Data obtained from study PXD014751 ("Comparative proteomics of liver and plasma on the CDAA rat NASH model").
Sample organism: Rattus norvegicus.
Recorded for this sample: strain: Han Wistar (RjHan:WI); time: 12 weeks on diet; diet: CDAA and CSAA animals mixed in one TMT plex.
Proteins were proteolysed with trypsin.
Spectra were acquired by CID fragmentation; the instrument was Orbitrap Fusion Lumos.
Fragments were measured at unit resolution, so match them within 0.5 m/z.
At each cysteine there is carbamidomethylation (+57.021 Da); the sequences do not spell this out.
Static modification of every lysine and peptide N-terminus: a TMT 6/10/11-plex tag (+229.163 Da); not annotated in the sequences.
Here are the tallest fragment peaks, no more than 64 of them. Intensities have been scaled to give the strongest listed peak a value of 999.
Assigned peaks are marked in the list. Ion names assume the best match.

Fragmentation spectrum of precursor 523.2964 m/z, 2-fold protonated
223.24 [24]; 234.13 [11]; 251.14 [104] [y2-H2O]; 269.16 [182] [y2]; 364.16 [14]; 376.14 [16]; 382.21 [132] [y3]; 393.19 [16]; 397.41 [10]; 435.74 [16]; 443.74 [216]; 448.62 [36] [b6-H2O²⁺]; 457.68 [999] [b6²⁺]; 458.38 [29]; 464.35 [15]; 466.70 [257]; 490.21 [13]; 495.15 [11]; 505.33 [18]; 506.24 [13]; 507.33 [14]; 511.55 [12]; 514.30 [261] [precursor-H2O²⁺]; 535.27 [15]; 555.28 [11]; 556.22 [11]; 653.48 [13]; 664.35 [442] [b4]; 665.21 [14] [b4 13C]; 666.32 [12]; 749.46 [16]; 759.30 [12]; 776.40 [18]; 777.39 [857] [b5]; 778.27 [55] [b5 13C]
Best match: YAAELHL 0.99
Mods: only the fixed ones | Monoisotopic mass: 1044.5807 Da | Mass error: -2.3 ppm | Intensity explained: 79% | Backbone bonds with an ion: 3 of 6 | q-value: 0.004